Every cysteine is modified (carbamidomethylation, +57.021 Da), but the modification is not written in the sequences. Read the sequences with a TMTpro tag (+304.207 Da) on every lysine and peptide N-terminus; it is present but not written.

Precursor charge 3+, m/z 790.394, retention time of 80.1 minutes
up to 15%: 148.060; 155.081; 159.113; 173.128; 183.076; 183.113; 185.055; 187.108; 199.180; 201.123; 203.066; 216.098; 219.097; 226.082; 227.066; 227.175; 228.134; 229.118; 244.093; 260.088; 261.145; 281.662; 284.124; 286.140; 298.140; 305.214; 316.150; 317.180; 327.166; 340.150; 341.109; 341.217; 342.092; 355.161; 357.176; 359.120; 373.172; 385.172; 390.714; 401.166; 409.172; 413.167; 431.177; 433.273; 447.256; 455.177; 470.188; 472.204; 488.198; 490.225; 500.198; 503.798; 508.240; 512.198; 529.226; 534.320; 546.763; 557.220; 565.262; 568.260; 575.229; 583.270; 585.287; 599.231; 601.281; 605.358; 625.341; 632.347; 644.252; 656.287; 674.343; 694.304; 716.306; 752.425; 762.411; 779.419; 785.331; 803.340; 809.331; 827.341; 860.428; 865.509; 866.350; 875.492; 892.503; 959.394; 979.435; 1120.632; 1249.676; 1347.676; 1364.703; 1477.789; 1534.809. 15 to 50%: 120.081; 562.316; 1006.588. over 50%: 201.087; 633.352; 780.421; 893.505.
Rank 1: QEAFLLNEDLGDSLDSVEA (99%)
Modifications: only the fixed ones
Molecular formula: C96[13C]7H162N22[15N]2O39
Matched intensity: 78%
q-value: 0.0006
Protein match: Spectrin alpha chain, non-erythrocytic 1 (Sptan1, P16546)
Residues: 486-504
Species: Mus musculus
Termini: one end was not made by the enzyme
Stretches of unproven order: D12-V17, E18-A19
Labelled peaks: 120.081 is imm. F, 159.113 is SV-CO internal, 173.128 is SL-CO internal, 183.113 is SL-H2O internal, 185.055 is DS-H2O internal, 187.108 is SV internal, 199.180 is LL-CO internal, 201.087 is y2-H2O, 201.123 is SL internal, 203.066 is DS internal, 216.098 is NE-CO internal, 219.097 is y2, 226.082 is NE-H2O internal, 227.175 is LL internal, 228.134 is LN internal, 229.118 is DL internal, 244.093 is NE internal, 260.088 is GDS internal, 286.140 is DLG internal, 298.140 is DSL-H2O internal, 305.214 is whole tag, 316.150 is DSL internal, 341.109 is NED-H2O internal, 341.217 is LLN internal, 357.176 is LNE internal, 359.120 is NED internal, 373.172 is LGDS internal, 401.166 is DLGD internal, 431.177 is DSLD internal, 433.273 is b1, 472.204 is LNED internal, 534.320 is a2, 562.316 is b2, 605.358 is a3, 633.352 is b3, 752.425 is a4, 762.411 is b4-H2O, 780.421 is b4, 865.509 is a5, 875.492 is b5-H2O, 893.505 is b5, 1006.588 is b6, 1120.632 is b7, 1249.676 is b8, 1347.676 is b9-NH3, 1364.703 is b9, 1477.789 is b10, 1534.809 is b11

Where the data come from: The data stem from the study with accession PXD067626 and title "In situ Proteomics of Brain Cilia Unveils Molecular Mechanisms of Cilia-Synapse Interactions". Source organism: Mus musculus. Sample conditions: extract: streptavidin-enriched biotinylated proteins; fraction: fraction 1. Digestion of the proteins employed trypsin. Fragmentation | HCD.